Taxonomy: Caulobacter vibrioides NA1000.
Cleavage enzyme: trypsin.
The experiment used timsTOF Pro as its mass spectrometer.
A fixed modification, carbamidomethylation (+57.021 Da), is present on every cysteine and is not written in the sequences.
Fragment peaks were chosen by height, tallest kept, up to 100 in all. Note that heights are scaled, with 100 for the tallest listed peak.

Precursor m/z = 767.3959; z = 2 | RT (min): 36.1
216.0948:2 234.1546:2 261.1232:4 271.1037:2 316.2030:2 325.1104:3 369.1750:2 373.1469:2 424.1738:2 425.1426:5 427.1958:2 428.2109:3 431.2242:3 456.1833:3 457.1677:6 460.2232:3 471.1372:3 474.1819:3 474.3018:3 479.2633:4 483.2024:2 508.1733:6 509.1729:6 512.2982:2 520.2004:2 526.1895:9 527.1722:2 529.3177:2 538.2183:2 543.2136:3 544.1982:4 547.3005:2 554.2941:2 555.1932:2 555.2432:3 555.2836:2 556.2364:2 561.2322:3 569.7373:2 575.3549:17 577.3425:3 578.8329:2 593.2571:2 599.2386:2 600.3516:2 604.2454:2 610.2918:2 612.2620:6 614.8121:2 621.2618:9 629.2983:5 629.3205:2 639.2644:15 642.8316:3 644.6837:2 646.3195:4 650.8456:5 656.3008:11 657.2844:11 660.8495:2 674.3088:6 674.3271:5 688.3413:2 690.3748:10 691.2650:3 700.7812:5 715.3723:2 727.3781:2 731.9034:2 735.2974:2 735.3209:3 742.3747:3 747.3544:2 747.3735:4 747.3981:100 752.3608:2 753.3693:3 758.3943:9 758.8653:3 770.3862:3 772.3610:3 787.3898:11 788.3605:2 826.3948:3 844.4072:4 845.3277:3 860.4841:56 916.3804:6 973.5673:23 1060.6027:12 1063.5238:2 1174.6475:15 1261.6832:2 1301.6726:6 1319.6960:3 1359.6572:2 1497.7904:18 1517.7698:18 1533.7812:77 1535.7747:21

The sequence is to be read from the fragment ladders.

With m/z 767.3959 and charge 2+, the precursor has a neutral mass of 1532.777 Da.

y fragments, read from the C-terminus, starting with one water and one proton (19.018):
y? 474.3018: +455.2840 = a gap, left open
y? 575.3549: +101.0531 = T
y? 690.3748: +115.0199 = D
y? 747.3981: +57.0233 = G
y? 860.4841: +113.0860 = L/I
y? 973.5673: +113.0832 = L/I
y? 1060.6027: +87.0354 = S
y? 1174.6475: +114.0448 = N
y? 1261.6832: +87.0357 = S
MH+ - last y ion: 272.10 = a gap, left open

b-ion series, N-terminus onward, starting at 1.007 (a proton):
b2 216.0948: +215.0875 = a gap that may be N + T, or Q + S (this step gives no order)
b? 561.2322: +345.1374 = a gap, left open
b? 674.3088: +113.0766 = L/I
b? 787.3898: +113.0810 = L/I
b? 844.4072: +57.0174 = G
b? 1359.6572: +515.2500 = a gap, left open
From the last b ion up to MH+ less water: 156.12 = R

Given the precursor mass, the b ion at 216.0948 and the y ion at 1261.6832 break bonds that are 57.01 apart: G
Given the precursor mass, the b ion at 1359.6572 and the y ion at 474.3018 break bonds that are 299.17 apart: a gap that may be L/I + W (this step gives no order)

Partial sequence: [215.0875]GSNSLLGDT[299.17]R. Each L may be isoleucine.

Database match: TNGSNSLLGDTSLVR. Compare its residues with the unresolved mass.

TN weighs 215.091, for the gap of 215.0875.
SLV weighs 299.185, for the gap of 299.17.
Its calculated mass is 1532.779 Da, and the precursor gives 1532.777.

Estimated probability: 99%
Interpreted peaks: [(747.40, "y7"), (1533.78, "parent"), (860.48, "y8"), (973.57, "y9"), (575.35, "y5"), (1174.65, "y11"), (1060.60, "y10"), (656.30, "b7-H2O"), (657.28, "b7-NH3"), (787.39, "b8"), (690.37, "y6"), (758.39, "parent-H2O(2+)"), (674.31, "b7"), (457.17, "b5-NH3"), (1301.67, "y13-NH3"), (650.85, "y13-H2O(2+)"), (844.41, "b9"), (544.20, "b6-NH3"), (561.23, "b6"), (543.21, "b6-H2O"), (826.39, "b9-H2O"), (474.30, "y4"), (456.18, "b5-H2O"), (216.09, "b2"), (373.15, "internal NGSN"), (1359.66, "b14"), (1261.68, "y12")]